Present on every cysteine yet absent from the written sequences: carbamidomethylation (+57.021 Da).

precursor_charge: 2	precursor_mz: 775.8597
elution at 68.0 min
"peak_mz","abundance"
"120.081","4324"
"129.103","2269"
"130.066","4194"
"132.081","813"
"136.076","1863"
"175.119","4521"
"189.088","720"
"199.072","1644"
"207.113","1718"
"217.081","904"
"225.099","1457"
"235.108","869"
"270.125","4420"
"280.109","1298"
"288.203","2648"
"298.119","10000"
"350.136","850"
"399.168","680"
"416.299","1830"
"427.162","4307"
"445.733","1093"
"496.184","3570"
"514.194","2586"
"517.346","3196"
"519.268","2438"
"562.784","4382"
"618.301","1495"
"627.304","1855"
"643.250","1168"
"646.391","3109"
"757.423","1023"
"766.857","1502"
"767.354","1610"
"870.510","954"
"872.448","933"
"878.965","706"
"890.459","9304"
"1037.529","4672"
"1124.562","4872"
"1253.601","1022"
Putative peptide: (-17.03)-QWESFDEETKLR
How sure: 99%
PTMs: cyclisation to pyroglutamate on the N-terminus
Intensity explained: 88%
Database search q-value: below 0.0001
Peak annotations: 298.119 b2 | 890.459 y7 | 1124.562 y9 | 1037.529 y8 | 175.119 y1 | 270.125 a2 | 562.784 y9^2+ | 120.081 imm F | 427.162 b3 | 496.184 b4-18 | 517.346 y4 | 646.391 y5 | 288.203 y2 | 514.194 b4 | 519.268 y8^2+ | 627.304 y10^2+ | 416.299 y3 | 207.113 int(SF-28) | 199.072 int(ES-18) | 767.354 precursor-17^2+ | 766.857 precursor-18^2+ | 618.301 y10-18^2+ | 280.109 b2-18 | 643.250 b5-18 | 445.733 y7^2+ | 757.423 y6-18 | 1253.601 y10 | 872.448 y7-18 | 217.081 int(ES) | 235.108 int(SF) | 350.136 int(SFD) | 189.088 int(ES-28) | 399.168 a3

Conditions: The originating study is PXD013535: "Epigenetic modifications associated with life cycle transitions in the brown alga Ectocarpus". The sample was prepared from Ectocarpus siliculosus. Sample details: strain: Ec32; material: histones from isolated nuclei; extract: acid-extracted histones, SDS-PAGE gel band, protease digest. Proteins were proteolysed with trypsin. Instrument = Q Exactive HF-X; fragmentation = HCD.